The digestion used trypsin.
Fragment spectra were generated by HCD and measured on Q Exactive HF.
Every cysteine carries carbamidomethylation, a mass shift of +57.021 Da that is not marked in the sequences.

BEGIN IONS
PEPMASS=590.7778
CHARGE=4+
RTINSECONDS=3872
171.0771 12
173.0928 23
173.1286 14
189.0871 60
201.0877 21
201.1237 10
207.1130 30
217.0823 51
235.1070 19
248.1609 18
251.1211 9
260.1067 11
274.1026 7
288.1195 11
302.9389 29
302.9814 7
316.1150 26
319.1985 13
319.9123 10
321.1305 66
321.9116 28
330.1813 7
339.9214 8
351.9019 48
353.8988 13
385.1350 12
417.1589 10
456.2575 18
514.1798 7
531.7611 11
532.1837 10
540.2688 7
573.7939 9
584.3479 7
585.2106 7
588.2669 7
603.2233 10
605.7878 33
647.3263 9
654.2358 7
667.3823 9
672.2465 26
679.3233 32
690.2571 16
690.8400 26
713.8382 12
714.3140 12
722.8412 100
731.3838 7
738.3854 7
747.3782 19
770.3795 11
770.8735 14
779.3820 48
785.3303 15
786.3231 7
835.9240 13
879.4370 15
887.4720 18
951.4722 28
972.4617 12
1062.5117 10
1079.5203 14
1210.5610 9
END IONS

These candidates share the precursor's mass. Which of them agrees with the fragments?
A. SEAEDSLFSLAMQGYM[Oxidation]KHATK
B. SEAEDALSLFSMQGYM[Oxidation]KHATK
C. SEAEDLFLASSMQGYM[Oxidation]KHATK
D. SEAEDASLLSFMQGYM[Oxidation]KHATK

The answer is SEAEDASLLSFMQGYM[Oxidation]KHATK, option D. How many b and y ions match? 15 for A, 19 for B, 15 for C and 22 for D.

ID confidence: 99%
Fragment ions: 173.0928: internal-AT, 173.1286: internal-SL-CO, 189.0871: a2, 201.0877: internal-EA, 201.1237: internal-SL, 207.1130: internal-SF-CO, 217.0823: b2, 235.1070: internal-SF, 248.1609: y2, 260.1067: internal-MQ, 274.1026: internal-DAS, 288.1195: b3, 316.1150: internal-AED, 319.1985: y3, 417.1589: b4, 456.2575: y4, 514.1798: b5-H2O, 531.7611: y9-NH3^2+, 532.1837: b5, 540.2688: y9^2+, 573.7939: y10-CH4SO^2+, 584.3479: y5, 585.2106: b6-H2O, 603.2233: b6, 605.7878: y10^2+, 647.3263: y11-CH4SO^2+, 672.2465: b7-H2O, 679.3233: y11^2+, 690.2571: b7, 690.8400: y12-CH4SO^2+, 713.8382: y12-H2O^2+, 714.3140: y12-NH3^2+, 722.8412: y12^2+, 731.3838: y6, 747.3782: y13-CH4SO^2+, 770.3795: y13-H2O^2+, 770.8735: y13-NH3^2+, 779.3820: y13^2+, 785.3303: b8-H2O, 835.9240: y14^2+, 879.4370: y15^2+, 887.4720: y8-CH4SO, 951.4722: y8, 972.4617: y17^2+, 1062.5117: y9-NH3, 1079.5203: y9, 1210.5610: y10